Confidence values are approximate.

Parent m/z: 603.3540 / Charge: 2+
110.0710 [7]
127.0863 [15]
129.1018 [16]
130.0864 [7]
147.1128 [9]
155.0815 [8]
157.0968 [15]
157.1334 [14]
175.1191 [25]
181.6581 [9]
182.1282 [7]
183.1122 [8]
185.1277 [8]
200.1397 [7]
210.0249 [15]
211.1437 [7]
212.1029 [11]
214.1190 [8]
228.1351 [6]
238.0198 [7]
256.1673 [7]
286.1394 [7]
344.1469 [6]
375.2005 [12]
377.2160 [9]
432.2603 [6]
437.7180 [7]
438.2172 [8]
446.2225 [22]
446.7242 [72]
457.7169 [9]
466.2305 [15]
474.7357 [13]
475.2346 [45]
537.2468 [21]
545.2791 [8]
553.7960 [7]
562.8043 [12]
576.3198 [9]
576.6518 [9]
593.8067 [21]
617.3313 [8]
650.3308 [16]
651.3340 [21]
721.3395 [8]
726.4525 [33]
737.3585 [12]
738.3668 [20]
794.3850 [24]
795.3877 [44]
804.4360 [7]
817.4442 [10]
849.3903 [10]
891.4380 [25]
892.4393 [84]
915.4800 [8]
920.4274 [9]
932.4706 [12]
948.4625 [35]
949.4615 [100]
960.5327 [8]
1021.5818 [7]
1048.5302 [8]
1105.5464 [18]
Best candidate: ALASHPNIVGVK
Est. probability: 90%
Modified residues: none
Calculated monoisotopic mass: 1204.6928 Da
Matched intensity: 12%
Measured neutral mass: 1204.693 Da
Order not fixed by the main ion series: A1-L2, P6-I8, V9-G10
Marked peaks:
726.45	y7
129.10	y1-18
157.13	a2
147.11	y1
960.53	b10
185.13	b2
1021.58	y10
110.07	Imm-H
130.09	y1-17
256.17	b3
804.44	b8
432.26	y8^2+
Likely also present: VGVGPGSIC[Carbamidomethyl]TTR, 2+, precursor 602.31. Ions: b2 157.10, y1 175.12, y3 377.22, y4 537.25, y5 650.33, y6 737.36, y7 794.39, y8 891.44, y9 948.46

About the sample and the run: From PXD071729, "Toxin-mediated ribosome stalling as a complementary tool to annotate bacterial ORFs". The sample originates from Mycobacterium tuberculosis H37Rv. Protease for the digest: trypsin. The spectra were recorded on Orbitrap Eclipse.